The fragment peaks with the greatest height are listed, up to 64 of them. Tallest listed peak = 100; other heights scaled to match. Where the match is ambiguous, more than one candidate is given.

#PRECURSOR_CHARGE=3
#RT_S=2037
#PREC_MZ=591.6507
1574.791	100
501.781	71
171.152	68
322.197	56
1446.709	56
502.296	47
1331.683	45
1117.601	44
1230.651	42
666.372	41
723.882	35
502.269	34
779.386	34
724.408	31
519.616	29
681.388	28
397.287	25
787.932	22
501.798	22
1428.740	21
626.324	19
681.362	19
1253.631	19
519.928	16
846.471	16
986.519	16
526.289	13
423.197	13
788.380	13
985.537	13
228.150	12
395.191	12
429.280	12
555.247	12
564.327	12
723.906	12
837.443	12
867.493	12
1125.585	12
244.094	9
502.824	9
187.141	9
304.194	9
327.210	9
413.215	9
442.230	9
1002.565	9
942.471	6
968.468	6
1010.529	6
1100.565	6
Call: VVQDTIDPNARIEFR
Confidence: 99%
PTMs: none
Chemical formula: C77H125N23O25
Calculated mass: 1771.9217 Da
Intensity explained: 60%
Backbone bonds with an ion: 9 of 14
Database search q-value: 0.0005
Fragment matches: 322.197 [y2+], 564.327 [y4+], 1002.565 [y8+], 501.781 [y8++], 1117.601 [y9+], 1230.651 [y10+], 1331.683 [y11+], 666.372 [y11++], 1446.709 [y12+], 723.882 [y12++], 1574.791 [y13+], 787.932 [y13++], 837.443 [y14++], 327.210 [b3+], 442.230 [b4+], 985.537 [y8-NH3+], 1100.565 [y9-NH3+], 1428.740 [y12-H2O+], 779.386 [y13-NH3++], 171.152 [a2+], 228.150 [int(AR)], 244.094 [int(QD)]

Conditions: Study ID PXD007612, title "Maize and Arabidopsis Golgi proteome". The study's record names Arabidopsis thaliana and Zea mays. The peptides result from digestion with trypsin. These spectra were measured on TripleTOF 5600.